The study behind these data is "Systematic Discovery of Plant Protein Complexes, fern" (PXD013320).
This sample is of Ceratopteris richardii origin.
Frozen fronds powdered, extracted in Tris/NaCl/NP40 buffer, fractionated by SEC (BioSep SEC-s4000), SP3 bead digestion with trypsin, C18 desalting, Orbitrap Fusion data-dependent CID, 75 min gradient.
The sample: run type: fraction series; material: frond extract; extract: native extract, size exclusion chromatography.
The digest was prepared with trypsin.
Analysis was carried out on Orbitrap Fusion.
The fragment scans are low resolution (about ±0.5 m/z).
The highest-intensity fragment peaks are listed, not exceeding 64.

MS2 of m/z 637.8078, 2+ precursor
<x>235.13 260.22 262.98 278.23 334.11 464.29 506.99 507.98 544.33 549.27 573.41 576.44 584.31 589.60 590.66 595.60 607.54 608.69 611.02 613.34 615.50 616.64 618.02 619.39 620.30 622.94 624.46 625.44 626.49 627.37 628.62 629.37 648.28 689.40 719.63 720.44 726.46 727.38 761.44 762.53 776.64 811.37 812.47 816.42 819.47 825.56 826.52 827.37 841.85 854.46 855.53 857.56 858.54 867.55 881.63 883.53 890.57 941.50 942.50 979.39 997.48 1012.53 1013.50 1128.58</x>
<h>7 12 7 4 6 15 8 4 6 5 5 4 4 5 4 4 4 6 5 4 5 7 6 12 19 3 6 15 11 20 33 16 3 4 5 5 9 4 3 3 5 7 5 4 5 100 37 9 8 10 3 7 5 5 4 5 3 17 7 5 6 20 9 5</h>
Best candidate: DFASQVYSVMK
Probability correct: 99%
Modified residues: none
Theoretical neutral mass: 1273.6013 Da
Precursor mass error: -0.2 ppm
Bonds covered: 8 of 10
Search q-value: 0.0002
Organism: Ceratopteris richardii
Neutral mass: 1273.601 Da
Stretches of unproven order: D1-F2, S8-V9
Ion assignments: a2 (235.13), y2-H2O (260.22), y2 (278.23), b3 (334.11), y4 (464.29), b5 (549.27), a6 (620.30), y5 (627.37), prec-H2O^2 (628.62), b6 (648.28), y6 (726.46), y6 iso1 (727.38), b7 (811.37), y7 (854.46), y7 iso1 (855.53), y8 (941.50), y8 iso1 (942.50), b9-H2O (979.39), b9 (997.48), y9 (1012.53), y9 iso1 (1013.50), b10 (1128.58)